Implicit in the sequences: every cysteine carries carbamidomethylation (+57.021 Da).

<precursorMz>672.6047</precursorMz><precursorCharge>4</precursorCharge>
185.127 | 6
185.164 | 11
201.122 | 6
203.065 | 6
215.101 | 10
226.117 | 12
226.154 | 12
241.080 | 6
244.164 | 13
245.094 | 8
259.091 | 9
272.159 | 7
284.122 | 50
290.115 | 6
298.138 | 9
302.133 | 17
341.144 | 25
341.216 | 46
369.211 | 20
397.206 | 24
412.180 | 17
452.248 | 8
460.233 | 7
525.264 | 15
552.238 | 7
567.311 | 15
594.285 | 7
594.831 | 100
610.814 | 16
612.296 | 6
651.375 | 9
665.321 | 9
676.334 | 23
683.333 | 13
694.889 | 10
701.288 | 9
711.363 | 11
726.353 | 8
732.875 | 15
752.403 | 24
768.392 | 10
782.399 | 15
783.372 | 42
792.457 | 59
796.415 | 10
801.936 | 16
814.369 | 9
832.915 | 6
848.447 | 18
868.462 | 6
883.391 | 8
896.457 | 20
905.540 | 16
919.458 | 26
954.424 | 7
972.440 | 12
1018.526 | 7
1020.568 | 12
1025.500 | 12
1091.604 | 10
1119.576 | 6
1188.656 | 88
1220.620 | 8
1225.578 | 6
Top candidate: SAMPQDALSALVDSLPADIPKPEPPK
Estimated confidence: very high
Precursor mass error: +0.3 ppm
Backbone bonds with an ion: 16 of 25
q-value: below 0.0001
Protein: Calpastatin (cast, A0A671UB59)
Organism: Sparus aurata
Order not fixed by the main ion series: S1-M3, P4-A7, S9-A10, P20-K21, P22-E23, P25-K26
Peak assignments:
185.127 | 6 internal AL
185.164 | 11 unknown
201.122 | 6 internal LS
203.065 | 6 internal DS
215.101 | 10 internal VD
226.117 | 12 internal PQ
226.154 | 12 y2-H2O
241.080 | 6 unknown
244.164 | 13 y2
245.094 | 8 unknown
259.091 | 9 unknown
272.159 | 7 internal ALS
284.122 | 50 internal PAD
290.115 | 6 b3
298.138 | 9 unknown
302.133 | 17 internal VDS
341.144 | 25 internal PQD
341.216 | 46 y3
369.211 | 20 internal SLPA
397.206 | 24 internal LPAD
412.180 | 17 internal PQDA
452.248 | 8 y4-H2O
460.233 | 7 unknown
525.264 | 15 internal PQDAL
552.238 | 7 unknown
567.311 | 15 y5
594.285 | 7 unknown
594.831 | 100 y11^2
610.814 | 16 unknown
612.296 | 6 internal PQDALS
651.375 | 9 y12^2
665.321 | 9 unknown
676.334 | 23 unknown
683.333 | 13 unknown
694.889 | 10 y13^2
701.288 | 9 b7
711.363 | 11 unknown
726.353 | 8 unknown
732.875 | 15 unknown
752.403 | 24 y14^2
768.392 | 10 unknown
782.399 | 15 unknown
783.372 | 42 unknown
792.457 | 59 y7
796.415 | 10 unknown
801.936 | 16 y15^2
814.369 | 9 b8
832.915 | 6 unknown
848.447 | 18 unknown
868.462 | 6 unknown
883.391 | 8 b9-H2O
896.457 | 20 unknown
905.540 | 16 y8
919.458 | 26 unknown
954.424 | 7 b10-H2O
972.440 | 12 b10
1018.526 | 7 unknown
1020.568 | 12 y9
1025.500 | 12 unknown
1091.604 | 10 y10
1119.576 | 6 unknown
1188.656 | 88 y11
1220.620 | 8 unknown
1225.578 | 6 unknown
Another precursor seems to contribute: VIHDNFGIEEALMTTVHAYTATQK/4 at m/z 673.09, with y6 711.363, b6 726.353, y7 782.399, b7 783.372, b8 896.457, y8 919.458, y9 1018.526, b9 1025.500, y10 1119.576, y11 1220.620, b11 1225.578

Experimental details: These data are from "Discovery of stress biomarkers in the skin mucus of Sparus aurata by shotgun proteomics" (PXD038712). Sample organism: Sparus aurata. The sample: material: skin mucus; treatment: hypoxia. Protease used: trypsin. MS/MS acquired on Q Exactive.